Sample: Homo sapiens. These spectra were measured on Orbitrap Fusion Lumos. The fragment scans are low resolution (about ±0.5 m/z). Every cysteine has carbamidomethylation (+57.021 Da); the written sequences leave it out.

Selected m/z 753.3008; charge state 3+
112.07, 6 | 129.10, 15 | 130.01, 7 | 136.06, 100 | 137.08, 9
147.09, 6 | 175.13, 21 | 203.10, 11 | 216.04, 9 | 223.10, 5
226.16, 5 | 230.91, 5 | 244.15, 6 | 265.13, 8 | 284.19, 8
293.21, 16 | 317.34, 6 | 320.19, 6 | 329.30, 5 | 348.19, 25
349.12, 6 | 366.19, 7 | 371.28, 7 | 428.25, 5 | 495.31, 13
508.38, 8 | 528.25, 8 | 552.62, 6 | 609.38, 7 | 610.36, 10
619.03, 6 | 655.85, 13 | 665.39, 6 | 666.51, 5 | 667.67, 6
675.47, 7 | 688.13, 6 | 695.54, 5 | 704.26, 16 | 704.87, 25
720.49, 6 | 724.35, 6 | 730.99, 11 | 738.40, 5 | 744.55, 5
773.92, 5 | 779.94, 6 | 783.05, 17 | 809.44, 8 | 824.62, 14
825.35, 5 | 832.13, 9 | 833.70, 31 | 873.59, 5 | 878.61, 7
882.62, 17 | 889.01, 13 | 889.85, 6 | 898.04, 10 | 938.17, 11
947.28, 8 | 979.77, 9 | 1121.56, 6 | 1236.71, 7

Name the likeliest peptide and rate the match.
1. DSYETSQLDDQS[Phospho]AETHSHK (99%)

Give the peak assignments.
{"147.09": "y1", "284.19": "y2", "371.28": "y3", "508.38": "y4", "609.38": "y5", "738.40": "y6", "809.44": "y7", "610.36": "y10++", "724.35": "y12++", "832.13": "y14++", "882.62": "y15++", "947.28": "y16++", "203.10": "b2", "366.19": "b3", "495.31": "b4", "825.35": "b14++", "704.87": "b18+++", "129.10": "y1-H2O", "720.49": "y6-H2O", "878.61": "y8-H3PO4", "1121.56": "y10-H3PO4", "1236.71": "y11-H3PO4", "619.03": "y11-H3PO4++", "675.47": "y12-H3PO4++", "783.05": "y14-H3PO4++", "833.70": "y15-H3PO4++", "898.04": "y16-H3PO4++", "938.17": "y16-H2O++", "348.19": "b3-H2O", "665.39": "b6-H2O", "175.13": "a2", "979.77": "y17-H3PO4++ or b17-NH3++", "136.06": "immonium Y"}

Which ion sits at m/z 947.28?
The ion y16++ accounts for m/z 947.28: the last 16 residues (ETSQLDDQSAETHSHK), charge 2+.

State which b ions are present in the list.
b2, b3, b4, b14 and b18.